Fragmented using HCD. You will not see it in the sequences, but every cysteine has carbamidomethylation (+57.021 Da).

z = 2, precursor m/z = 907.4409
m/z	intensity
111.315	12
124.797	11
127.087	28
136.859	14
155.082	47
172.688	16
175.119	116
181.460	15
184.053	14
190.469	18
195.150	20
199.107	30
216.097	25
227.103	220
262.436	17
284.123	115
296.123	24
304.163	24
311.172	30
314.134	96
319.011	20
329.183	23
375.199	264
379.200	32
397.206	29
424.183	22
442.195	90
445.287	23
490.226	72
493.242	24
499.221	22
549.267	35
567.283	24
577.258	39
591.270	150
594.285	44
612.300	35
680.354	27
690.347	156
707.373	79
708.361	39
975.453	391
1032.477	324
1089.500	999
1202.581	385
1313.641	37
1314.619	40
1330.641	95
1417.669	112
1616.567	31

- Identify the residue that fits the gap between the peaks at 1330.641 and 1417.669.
  The residue mass of serine (S) is 87.032, which matches the gap of 87.028.

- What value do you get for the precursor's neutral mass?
  Take the m/z, subtract 1.00728, multiply what remains by 2, and you get 1812.867 Da.

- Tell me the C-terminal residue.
  Arginine (R).

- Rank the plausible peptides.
  LGPESQLGGPGMVTDAER
Chance of being right: 99%

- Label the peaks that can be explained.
  1089.500 y(11), 975.453 y(9), 1202.581 y(12), 1032.477 y(10), 375.199 y(3), 227.103 internal PE, 690.347 y(6), 591.270 y(5), 175.119 y(1), 284.123 internal GPE, 1417.669 y(14), 314.134 internal PES, 1330.641 y(13), 442.195 internal PESQ, 707.373 b(7)-H2O, 490.226 y(4), 155.082 internal GP, 594.285 b(6)-H2O, 708.361 b(7)-NH3, 612.300 b(6), 379.200 b(4)-H2O, 311.172 internal SQL-H2O, 199.107 internal PE-CO, 397.206 b(4), 127.087 internal GP-CO, 216.097 internal SQ, 304.163 y(2), 296.123 internal PES-H2O, 329.183 internal SQL

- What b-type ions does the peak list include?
  b4 and b6.